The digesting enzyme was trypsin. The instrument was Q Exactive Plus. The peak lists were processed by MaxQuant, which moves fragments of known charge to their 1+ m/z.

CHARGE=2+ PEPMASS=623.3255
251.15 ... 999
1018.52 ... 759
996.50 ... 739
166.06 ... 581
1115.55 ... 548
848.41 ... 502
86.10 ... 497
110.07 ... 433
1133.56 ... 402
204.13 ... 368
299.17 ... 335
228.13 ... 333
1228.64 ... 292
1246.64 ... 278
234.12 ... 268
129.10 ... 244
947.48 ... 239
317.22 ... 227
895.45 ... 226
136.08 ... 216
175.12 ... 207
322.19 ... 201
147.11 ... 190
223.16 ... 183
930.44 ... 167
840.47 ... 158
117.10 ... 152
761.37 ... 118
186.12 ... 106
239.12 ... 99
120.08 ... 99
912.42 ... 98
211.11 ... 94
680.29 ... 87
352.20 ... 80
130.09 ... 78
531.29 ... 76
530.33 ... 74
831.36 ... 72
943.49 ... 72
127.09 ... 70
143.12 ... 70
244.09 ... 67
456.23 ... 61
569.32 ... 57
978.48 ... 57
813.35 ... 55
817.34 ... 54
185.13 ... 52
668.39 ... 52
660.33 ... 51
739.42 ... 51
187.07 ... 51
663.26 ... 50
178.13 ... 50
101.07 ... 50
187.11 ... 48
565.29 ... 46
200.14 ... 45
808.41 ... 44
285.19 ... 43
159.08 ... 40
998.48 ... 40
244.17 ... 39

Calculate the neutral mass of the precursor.
The value is 1244.636 Da, the product of (m/z − 1.00728) and 2.

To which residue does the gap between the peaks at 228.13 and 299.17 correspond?
Taking the difference yields 71.04, in agreement with alanine (A), residue mass 71.04.

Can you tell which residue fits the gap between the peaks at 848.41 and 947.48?
Observed difference: 99.07. Matching residue: valine (V). Residue mass: 99.07.

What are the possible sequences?
VQAVSTELGGER (99%)

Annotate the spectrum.
86.10 imm(L/I) | 101.07 imm(Q) | 175.12 y1 | 200.14 a2 | 211.11 b2-NH3 | 228.13 b2 | 244.09 internal GGE | 299.17 b3 | 531.29 y5 | 565.29 y11-NH3++ | 660.33 y6 | 761.37 y7 | 848.41 y8 | 930.44 y9-NH3 | 947.48 y9 | 1018.52 y10

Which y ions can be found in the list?
y1, y5, y6, y7, y8, y9 and y10.